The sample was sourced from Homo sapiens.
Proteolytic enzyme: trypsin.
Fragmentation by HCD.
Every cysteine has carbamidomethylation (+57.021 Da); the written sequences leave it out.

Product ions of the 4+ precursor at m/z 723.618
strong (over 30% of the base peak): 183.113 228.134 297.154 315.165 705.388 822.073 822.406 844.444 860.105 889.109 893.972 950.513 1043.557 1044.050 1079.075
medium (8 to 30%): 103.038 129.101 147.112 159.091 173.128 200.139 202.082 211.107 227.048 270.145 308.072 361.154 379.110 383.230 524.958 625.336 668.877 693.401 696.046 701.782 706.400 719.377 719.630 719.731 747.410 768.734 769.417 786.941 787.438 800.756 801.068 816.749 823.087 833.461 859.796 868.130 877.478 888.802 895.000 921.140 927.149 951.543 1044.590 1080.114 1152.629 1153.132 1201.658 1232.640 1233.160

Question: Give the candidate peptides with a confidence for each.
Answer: LNSLCM(+15.99)AWLVDHVYAIREAATSNLK
Match probability: 0.99
Alternatives: none close

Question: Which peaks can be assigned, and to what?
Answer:
mz,ion
129.101,y1-18
147.112,y1
159.091,imm W
200.139,a2
211.107,b2-17
228.134,b2
297.154,b3-18
315.165,b3
361.154,internal SLC
379.110,internal CM(+15.99)A
524.958,y14(3+)
668.877,y12(2+)
696.046,y18(3+)
719.731,y19(3+)
768.734,y20(3+)
786.941,y14(2+)
787.438,y14(2+) M+1
822.073,y21(3+)
822.406,y21(3+) M+1
844.444,y15(2+)
893.972,y16(2+)
950.513,y17(2+)
1043.557,y18(2+)
1044.050,y18(2+) M+1
1079.075,y19(2+)

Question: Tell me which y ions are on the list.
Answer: y1, y12, y14, y15, y16, y17, y18, y19, y20 and y21.

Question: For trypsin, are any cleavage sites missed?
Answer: 1 altogether: after R17.